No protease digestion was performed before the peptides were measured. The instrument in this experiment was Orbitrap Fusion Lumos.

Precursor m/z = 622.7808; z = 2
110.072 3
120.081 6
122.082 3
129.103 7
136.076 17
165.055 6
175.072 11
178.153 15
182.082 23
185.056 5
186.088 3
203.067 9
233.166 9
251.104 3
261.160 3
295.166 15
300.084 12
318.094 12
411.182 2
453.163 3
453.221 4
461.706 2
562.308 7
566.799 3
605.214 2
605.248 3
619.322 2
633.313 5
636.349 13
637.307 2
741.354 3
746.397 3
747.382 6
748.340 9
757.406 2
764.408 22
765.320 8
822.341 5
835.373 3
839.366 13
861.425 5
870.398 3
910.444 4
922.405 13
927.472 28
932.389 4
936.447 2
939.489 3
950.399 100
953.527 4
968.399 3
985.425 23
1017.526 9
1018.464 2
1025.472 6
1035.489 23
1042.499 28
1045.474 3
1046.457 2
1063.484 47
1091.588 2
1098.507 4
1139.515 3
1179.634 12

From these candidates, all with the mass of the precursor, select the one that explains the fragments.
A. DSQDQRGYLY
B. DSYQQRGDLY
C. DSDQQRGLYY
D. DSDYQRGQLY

The answer is D.

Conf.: very high
Peak identities: 136.076 = immonium Y; 175.072 = a(2); 182.082 = y(1); 185.056 = b(2)-H2O; 186.088 = GQ internal; 203.067 = b(2); 295.166 = y(2); 300.084 = b(3)-H2O; 318.094 = b(3); 619.322 = y(5)-NH3; 636.349 = y(5); 747.382 = y(6)-NH3; 764.408 = y(6); 765.320 = b(6); 822.341 = b(7); 910.444 = y(7)-NH3; 922.405 = a(8); 927.472 = y(7); 932.389 = b(8)-H2O; 950.399 = b(8); 1025.472 = y(8)-NH3; 1035.489 = a(9); 1042.499 = y(8); 1045.474 = b(9)-H2O; 1046.457 = b(9)-NH3; 1063.484 = b(9)
Likely co-fragmented peptide: FLDESRSTQY, charge 2, m/z 623.29; its peaks: 261.160 = b(2); 741.354 = y(6); 870.398 = y(7); 936.447 = b(8); 985.425 = y(8); 1098.507 = y(9)